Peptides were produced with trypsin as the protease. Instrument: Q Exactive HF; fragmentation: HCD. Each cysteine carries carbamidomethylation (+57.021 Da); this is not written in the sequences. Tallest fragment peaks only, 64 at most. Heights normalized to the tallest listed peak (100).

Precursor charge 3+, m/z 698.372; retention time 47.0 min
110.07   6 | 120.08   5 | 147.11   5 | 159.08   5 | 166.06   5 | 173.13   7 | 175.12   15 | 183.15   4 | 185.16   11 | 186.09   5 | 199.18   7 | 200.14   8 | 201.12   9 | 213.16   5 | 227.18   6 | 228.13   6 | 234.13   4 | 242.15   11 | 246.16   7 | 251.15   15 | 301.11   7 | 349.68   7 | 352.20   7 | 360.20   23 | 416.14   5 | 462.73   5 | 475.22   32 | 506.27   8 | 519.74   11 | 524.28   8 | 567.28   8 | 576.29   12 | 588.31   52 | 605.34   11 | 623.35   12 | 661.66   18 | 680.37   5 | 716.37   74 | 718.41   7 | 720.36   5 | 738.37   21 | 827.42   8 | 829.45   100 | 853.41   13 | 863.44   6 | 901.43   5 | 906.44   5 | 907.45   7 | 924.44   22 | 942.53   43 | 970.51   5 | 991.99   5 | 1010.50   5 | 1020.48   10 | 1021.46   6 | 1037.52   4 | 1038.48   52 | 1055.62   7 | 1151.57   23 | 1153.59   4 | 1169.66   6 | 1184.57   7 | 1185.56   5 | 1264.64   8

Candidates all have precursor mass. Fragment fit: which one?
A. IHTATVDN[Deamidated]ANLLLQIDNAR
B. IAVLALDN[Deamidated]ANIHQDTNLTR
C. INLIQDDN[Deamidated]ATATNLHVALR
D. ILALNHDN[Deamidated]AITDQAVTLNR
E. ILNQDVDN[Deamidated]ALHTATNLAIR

Candidate A, IHTATVDN[Deamidated]ANLLLQIDNAR.

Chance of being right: 99%
What each peak is:
| m/z | ion |
|---|---|
| 110.07 | H immonium |
| 173.13 | int TV-CO |
| 175.12 | y1 |
| 186.09 | int AN |
| 199.18 | int LL-CO |
| 200.14 | int NL-CO |
| 201.12 | int TV |
| 227.18 | int LL |
| 228.13 | int NL |
| 242.15 | int LQ |
| 246.16 | y2 |
| 251.15 | b2 |
| 301.11 | int N[Deamidated]AN |
| 349.68 | y6-H2O(2+) |
| 352.20 | b3 |
| 360.20 | y3 |
| 416.14 | int DN[Deamidated]AN |
| 462.73 | b9(2+) |
| 475.22 | y4 |
| 506.27 | b5-H2O |
| 519.74 | b10(2+) |
| 524.28 | b5 |
| 567.28 | b11-H2O(2+) |
| 576.29 | b11(2+) |
| 588.31 | y5 |
| 605.34 | b6-H2O |
| 623.35 | b6 |
| 680.37 | b13-H2O(2+) |
| 716.37 | y6 |
| 720.36 | b7-H2O |
| 738.37 | b7 |
| 827.42 | y15-NH3(2+) |
| 829.45 | y7 |
| 853.41 | b8 |
| 906.44 | b9-H2O |
| 924.44 | b9 |
| 942.53 | y8 |
| 1020.48 | b10-H2O |
| 1021.46 | b10-NH3 |
| 1038.48 | b10 |
| 1055.62 | y9 |
| 1151.57 | b11 |
| 1169.66 | y10 |
| 1264.64 | b12 |